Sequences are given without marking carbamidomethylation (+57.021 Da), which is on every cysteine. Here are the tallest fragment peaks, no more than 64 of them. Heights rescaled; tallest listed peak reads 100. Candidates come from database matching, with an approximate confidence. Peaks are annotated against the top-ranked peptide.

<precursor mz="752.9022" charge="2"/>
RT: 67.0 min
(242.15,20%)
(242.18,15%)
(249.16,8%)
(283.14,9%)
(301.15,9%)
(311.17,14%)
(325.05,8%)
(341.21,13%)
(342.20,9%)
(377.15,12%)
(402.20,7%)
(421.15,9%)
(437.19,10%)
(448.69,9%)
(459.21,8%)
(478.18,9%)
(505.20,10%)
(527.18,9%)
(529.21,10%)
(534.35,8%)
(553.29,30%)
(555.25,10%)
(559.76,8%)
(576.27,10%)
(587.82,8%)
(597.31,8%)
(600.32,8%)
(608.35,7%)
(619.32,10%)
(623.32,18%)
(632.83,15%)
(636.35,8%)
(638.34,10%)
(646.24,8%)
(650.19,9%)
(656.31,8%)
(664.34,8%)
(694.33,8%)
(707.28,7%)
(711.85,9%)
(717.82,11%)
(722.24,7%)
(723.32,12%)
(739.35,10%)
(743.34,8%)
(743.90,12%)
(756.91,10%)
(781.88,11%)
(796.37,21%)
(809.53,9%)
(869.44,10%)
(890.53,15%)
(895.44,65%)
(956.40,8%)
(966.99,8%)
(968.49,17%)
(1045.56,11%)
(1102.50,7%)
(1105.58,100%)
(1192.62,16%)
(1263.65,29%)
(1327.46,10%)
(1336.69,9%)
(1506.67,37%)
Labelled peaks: 636.35 is y5 | 796.37 is y6 +C | 895.44 is y7 +V | 1105.58 is y9 +PI | 553.29 is y9^2 | 1192.62 is y10 +S | 1263.65 is y11 +A | 242.15 is b3 +AVA | 869.44 is b9 | 619.32 is y5-NH3 | 623.32 is y11-H2O^2 | 743.90 is parent-H2O^2 | 437.19 is internal CYL
Sequence: AVAASPIVCYLANR - probable
Elemental formula: C66H109N19O19S | Monoisotopic mass: 1503.7868 Da | Intensity explained: 40% | Bond coverage: 6 of 13 | Neutral mass: 1503.790 Da | Order not fixed by the main ion series: A1-A3, P6-I7, Y10-R14

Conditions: Digest: trypsin. Analysis was carried out on timsTOF Pro.